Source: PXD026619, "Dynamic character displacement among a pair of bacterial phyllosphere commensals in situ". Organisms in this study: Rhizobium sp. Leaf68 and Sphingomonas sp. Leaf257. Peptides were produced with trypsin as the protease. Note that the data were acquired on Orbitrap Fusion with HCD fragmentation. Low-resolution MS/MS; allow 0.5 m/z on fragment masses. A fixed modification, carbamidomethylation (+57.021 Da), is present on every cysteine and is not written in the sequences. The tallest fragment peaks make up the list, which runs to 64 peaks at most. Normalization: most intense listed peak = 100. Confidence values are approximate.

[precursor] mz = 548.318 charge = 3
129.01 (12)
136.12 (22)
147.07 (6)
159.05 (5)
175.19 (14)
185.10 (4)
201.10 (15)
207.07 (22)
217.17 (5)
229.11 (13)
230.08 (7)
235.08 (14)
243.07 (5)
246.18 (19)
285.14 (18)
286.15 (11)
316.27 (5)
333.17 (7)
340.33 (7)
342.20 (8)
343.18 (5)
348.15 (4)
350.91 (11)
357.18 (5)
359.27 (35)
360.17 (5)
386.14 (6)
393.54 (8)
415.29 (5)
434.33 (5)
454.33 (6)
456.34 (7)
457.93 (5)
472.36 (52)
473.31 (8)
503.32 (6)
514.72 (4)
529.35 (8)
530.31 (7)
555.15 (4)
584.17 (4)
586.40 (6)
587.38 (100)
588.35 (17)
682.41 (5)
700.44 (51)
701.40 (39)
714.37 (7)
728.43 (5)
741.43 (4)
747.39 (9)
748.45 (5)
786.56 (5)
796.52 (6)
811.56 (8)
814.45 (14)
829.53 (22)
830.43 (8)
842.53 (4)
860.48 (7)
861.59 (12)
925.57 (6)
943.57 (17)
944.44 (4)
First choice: TKLSVGDLEIDLLAR - confident
PTMs: none; Formula: C72H127N19O24; Calculated mass: 1641.9301 Da; Backbone bonds with an ion: 8 of 14; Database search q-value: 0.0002; Precursor neutral mass: 1641.932 Da; Order not shown by the fragments: T1-G6, D7-L8
Peak labels:
y(5): 587.38
y(4): 472.36
y(6): 700.44
y(3): 359.27
y(7): 829.53
y(2): 246.18
y(5) iso1: 588.35
b(9): 943.57
b(8): 814.45
y(1): 175.19
y(2)-NH3: 229.11
y(6) 2+: 350.91
b(5) or y(9) 2+: 529.35
y(7) iso1: 830.43
y(3)-NH3 or b(7)-H2O 2+: 342.20
y(4) iso1: 473.31
b(6): 586.40
y(4)-H2O: 454.33
b(8)-H2O: 796.52
y(6)-H2O: 682.41
y(7) 2+: 415.29
y(3) iso1: 360.17
b(9) iso1: 944.44